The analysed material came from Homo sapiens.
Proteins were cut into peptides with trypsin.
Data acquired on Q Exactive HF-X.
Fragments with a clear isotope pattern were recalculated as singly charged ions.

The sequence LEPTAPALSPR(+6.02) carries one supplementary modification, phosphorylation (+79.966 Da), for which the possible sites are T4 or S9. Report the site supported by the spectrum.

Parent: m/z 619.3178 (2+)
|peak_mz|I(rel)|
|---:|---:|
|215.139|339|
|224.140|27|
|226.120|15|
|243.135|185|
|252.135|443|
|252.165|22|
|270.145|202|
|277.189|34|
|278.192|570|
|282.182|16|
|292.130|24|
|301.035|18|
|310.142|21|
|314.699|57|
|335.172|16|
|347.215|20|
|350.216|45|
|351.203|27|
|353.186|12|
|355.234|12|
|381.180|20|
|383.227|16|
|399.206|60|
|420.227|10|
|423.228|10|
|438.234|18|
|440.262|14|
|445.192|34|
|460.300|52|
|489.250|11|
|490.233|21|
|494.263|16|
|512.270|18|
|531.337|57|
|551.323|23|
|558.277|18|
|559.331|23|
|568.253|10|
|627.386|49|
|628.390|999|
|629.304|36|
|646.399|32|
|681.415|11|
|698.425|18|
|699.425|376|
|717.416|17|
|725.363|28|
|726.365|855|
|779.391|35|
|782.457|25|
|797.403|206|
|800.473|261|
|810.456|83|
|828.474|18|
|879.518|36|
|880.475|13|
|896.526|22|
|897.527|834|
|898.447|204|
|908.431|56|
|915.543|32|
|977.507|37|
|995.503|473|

Ion evidence (y7^2 at 399.206, y6 at 726.365 and y7 at 797.403) fits S9, not T4. With the modification at S9, the peptide reads LEPTAPALS(+79.97)PR(+6.02).

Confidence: secure
Ion assignments: 628.390 = y6-H3PO4 | 726.365 = y6 | 897.527 = y9-H3PO4 | 278.192 = y2 | 995.503 = y9 | 252.135 = PTA-H2O internal | 699.425 = y7-H3PO4 | 215.139 = a2 | 800.473 = y8-H3PO4 | 797.403 = y7 | 898.447 = y8 | 270.145 = PTA internal | 243.135 = b2 | 399.206 = y7^2 | 314.699 = y6-H3PO4^2 | 531.337 = y5-H3PO4 | 460.300 = y4-H3PO4 | 350.216 = y7-H3PO4^2 | 977.507 = y9-H2O | 629.304 = y5 | 779.391 = y7-H2O | 445.192 = y3 | 551.323 = PTAPAL internal | 347.215 = y3-H3PO4 | 558.277 = y4 | 438.234 = PTAPA internal | 512.270 = b5 | 282.182 = PAL internal | 494.263 = b5-H2O | 489.250 = y9-H2O^2 | 423.228 = b4-H2O